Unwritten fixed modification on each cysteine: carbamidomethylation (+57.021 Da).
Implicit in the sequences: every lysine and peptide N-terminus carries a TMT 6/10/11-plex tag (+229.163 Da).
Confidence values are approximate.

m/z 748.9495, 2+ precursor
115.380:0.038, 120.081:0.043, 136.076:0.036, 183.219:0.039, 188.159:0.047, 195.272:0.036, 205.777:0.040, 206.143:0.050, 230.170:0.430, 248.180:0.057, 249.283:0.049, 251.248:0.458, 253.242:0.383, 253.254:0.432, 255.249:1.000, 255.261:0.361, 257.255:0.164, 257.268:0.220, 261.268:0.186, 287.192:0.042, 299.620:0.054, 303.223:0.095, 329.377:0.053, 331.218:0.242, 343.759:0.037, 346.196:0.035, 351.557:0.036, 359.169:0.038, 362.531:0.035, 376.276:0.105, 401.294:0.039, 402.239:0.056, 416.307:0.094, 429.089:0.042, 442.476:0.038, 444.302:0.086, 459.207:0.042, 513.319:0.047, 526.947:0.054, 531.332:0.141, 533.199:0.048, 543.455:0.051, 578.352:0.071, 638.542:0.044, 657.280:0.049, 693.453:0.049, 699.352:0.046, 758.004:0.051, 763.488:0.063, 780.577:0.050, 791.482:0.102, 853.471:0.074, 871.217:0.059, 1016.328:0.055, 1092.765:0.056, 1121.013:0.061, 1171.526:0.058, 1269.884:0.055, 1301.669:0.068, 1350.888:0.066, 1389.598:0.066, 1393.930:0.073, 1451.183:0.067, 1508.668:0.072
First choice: TISLFQAMK
P(correct): 0.99
Mods: only the fixed ones
Formula: C63[13C]8H119N13[15N]2O17S
Theoretical neutral mass: 1495.8838 Da
Error: +0.4 ppm
Matched intensity: 23%
Bond coverage: 7 of 8
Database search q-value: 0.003
Stretches of unproven order: A7-M8
Matched peaks:
* 376.276 = y1 +K
* 578.352 = y3 +AM
* 853.471 = y5 +FQ
* 331.218 = b1 +T
* 444.302 = b2 +I
* 531.332 = b3 +S
* 791.482 = b5 +LF
* 513.319 = b3-H2O
* 303.223 = a1
* 416.307 = a2
* 763.488 = a5
* 120.081 = immonium F
* 230.170 = whole tag

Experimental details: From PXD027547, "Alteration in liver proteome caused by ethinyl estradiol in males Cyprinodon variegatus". This one is from Cyprinodon variegatus. For digestion, trypsin was used. Tandem mass spectra were obtained on LTQ Orbitrap Elite.